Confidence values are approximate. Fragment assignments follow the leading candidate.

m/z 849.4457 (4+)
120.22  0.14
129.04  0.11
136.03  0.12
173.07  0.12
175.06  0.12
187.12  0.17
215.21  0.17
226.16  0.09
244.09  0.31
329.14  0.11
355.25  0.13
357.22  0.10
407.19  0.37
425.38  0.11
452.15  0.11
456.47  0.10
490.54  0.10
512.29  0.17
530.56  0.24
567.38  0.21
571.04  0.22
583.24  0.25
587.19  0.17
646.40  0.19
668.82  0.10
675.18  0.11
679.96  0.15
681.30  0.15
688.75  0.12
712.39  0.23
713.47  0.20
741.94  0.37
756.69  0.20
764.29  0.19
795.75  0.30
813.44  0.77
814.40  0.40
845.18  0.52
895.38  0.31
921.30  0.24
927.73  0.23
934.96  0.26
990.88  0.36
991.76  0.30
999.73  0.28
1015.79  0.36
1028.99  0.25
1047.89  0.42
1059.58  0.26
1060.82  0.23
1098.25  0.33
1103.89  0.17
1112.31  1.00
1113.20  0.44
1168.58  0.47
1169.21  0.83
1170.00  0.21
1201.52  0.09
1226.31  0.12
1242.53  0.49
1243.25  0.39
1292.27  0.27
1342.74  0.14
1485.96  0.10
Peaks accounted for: y1 +R at 175.06 | y3 +HL at 425.38 | y4 +S at 512.29 | y5 +A at 583.24 | y6 +E at 712.39 | y7 +T at 813.44 | y9 +FV at 1059.58 | y9(2+) at 530.56 | y17(3+) at 681.30 | b2 +DV at 215.21 | b18(2+) at 1047.89 | b19(2+) +E at 1112.31 | b19(3+) at 741.94 | b20(2+) +L at 1168.58 | b21(2+) +F at 1242.53 | b26(2+) at 1485.96 | a2 at 187.12 | y3-H2O or y7(2+) at 407.19 | b17(2+) or b26(3+) at 990.88 | p-H2O(4+) at 845.18 | imm. F at 120.22 | y7 M+1 at 814.40
Ranking:
1. DVVANLTQREIDRQEVINELFVTEASHLR (0.99)
Theoretical neutral mass: 3393.7641 Da
Precursor error: -3.1 ppm
Share of listed intensity explained: 45%
Cleavages seen: 12 of 28
Organism: Mus musculus
Neutral mass: 3393.754 Da
Residues the ladder does not order: D1-V2, V3-D12, R13-N18, H27-L28

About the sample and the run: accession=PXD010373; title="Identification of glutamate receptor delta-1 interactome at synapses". The sample is from Mus musculus. Sample conditions: strain: Swiss; material: brain synaptic membrane fraction; time: postnatal day 15; extract: immunoprecipitation, on-bead tryptic digest. The sample was digested using trypsin. Mass spectrometer: Orbitrap Fusion Lumos. Fragmentation method: HCD. Fragments were measured at unit resolution, so match them within 0.5 m/z.